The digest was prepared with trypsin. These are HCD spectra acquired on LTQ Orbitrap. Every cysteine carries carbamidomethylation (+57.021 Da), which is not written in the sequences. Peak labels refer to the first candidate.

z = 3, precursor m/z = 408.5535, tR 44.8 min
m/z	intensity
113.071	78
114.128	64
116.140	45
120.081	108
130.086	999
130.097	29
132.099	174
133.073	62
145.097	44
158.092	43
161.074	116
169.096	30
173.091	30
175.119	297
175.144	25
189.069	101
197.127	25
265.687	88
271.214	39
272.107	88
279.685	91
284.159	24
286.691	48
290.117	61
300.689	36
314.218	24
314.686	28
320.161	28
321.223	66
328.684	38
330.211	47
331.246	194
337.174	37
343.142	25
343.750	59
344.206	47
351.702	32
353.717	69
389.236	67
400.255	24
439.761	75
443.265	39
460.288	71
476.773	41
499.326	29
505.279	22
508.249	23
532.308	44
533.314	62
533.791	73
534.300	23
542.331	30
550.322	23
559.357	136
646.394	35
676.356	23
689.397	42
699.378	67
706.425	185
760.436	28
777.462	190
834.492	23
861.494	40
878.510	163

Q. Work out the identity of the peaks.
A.
ion	m/z
imm. F	120.081
a1	130.086
int. TA-28	145.097
y1-17	158.092
int. GM-28	161.074
int. TA	173.091
y1	175.119
int. GM	189.069
int. GMT-18	272.107
int. GMT	290.117
y2-17	314.218
int. TAF	320.161
y2	331.246
y5^2	353.717
y6^2	389.236
y7^2	439.761
y3-17	443.265
y3	460.288
y8^2	505.279
y9^2	533.791
y4-17	542.331
y4	559.357
y5-17	689.397
y5	706.425
y6-17	760.436
y6	777.462
y7	878.510

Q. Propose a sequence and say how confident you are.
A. (+28.03)-EGMTAFVEK(+28.03)R (strong, 90%)

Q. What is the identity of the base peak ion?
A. The peak at m/z 130.086 belongs to a1, i.e. the first residue (E), charge 1+, minus CO.

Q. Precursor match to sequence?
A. The theoretical value, m/z 408.5533, yields a relative error of +0.6 ppm.

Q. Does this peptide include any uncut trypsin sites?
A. Count: 0.

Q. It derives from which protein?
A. Enoyl-CoA hydratase, mitochondrial (Echs1, Q8BH95), residues 274 to 283.